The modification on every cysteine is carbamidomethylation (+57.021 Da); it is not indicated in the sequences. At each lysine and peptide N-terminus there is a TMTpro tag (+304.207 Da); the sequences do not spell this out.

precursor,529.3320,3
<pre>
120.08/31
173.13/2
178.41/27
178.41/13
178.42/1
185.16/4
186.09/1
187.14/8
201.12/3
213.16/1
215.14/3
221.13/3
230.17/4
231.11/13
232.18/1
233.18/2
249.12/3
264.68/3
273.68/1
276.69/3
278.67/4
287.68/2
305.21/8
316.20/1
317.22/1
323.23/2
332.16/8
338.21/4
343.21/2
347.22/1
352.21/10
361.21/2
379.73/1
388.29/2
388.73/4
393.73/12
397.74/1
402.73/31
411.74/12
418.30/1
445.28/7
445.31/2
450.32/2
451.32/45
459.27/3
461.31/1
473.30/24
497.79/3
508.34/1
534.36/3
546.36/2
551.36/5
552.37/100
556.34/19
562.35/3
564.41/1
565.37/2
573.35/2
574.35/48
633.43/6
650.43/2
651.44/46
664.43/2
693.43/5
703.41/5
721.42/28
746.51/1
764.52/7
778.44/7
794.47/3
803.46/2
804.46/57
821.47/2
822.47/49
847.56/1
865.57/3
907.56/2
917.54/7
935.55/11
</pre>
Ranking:
* PATFTIVTK (confidence 99%)
PTMs: only the fixed ones
Molecular formula: C62[13C]14H126N12[15N]4O19
Precursor error: +0.3 ppm
Matched intensity: 74%
Bond coverage: 7 of 8
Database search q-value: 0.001
Organism: Homo sapiens
Assigned peaks:
* 552.37 = y2
* 804.46 = b5-H2O
* 822.47 = b5
* 574.35 = b3
* 651.44 = y3
* 451.32 = y1
* 120.08 = F immonium
* 721.42 = b4
* 473.30 = b2
* 556.34 = b3-H2O
* 231.11 = TF-H2O internal
* 935.55 = b6
* 187.14 = TI-CO internal
* 305.21 = whole tag
* 764.52 = y4
* 917.54 = b6-H2O
* 633.43 = y3-H2O
* 703.41 = b4-H2O
* 693.43 = a4
* 185.16 = IV-CO internal
* 534.36 = y2-H2O
* 201.12 = VT internal
* 221.13 = TF-CO internal
* 276.69 = y2 2+
* 865.57 = y5
* 794.47 = a5
* 215.14 = TI internal
* 249.12 = TF internal
* 546.36 = a3
* 445.31 = a2
* 907.56 = a6
* 173.13 = VT-CO internal
* 746.51 = y4-H2O
* 847.56 = y5-H2O
* 317.22 = y3-H2O 2+
* 213.16 = IV internal

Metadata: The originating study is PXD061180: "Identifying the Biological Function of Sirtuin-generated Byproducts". The origin of the sample is Homo sapiens. Sample conditions: strain: HCT116; material: cell lysate; extract: soluble fraction after 48-58 °C heat gradient; multiplexed treatments: water control, O-acetyl-ADP-ribose, ADP-ribose, nicotinamide, NAD, AMP (1 mM each). The peptides come from proteins digested with trypsin. Setup: Orbitrap Fusion Lumos, HCD.